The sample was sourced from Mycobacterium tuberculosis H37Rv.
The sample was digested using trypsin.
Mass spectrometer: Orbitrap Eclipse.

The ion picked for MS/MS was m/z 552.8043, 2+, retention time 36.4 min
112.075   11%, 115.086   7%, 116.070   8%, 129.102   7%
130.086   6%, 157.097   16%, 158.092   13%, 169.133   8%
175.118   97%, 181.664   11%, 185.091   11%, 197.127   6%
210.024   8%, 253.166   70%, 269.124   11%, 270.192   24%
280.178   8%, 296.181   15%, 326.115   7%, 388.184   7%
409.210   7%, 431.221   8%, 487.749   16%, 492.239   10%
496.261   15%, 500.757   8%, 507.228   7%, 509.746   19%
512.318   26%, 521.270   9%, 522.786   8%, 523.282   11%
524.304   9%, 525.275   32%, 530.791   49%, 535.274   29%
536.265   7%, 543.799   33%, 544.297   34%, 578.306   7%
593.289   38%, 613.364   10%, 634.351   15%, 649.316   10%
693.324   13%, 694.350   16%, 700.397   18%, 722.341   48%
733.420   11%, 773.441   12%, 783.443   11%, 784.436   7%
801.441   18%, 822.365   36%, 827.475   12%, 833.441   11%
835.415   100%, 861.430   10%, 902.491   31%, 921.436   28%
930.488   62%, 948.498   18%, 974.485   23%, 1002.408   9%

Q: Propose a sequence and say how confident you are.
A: LRLETSTER - 99%

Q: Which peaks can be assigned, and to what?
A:
  158.092 y1-17
  175.118 y1
  253.166 b2-17
  270.192 b2
  388.184 y3-17
  409.210 y7-18(2+)
  487.749 y8-17(2+)
  492.239 y4
  496.261 y8(2+)
  512.318 b4
  543.799 precursor-18(2+)
  544.297 precursor-18(2+) 13C
  593.289 y5
  613.364 b5
  700.397 b6
  783.443 b7-18
  801.441 b7
  835.415 y7
  902.491 a8
  930.488 b8
  974.485 y8-17

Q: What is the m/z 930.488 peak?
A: m/z 930.488 = b8; the first 8 residues (LRLETSTE), charge 1+.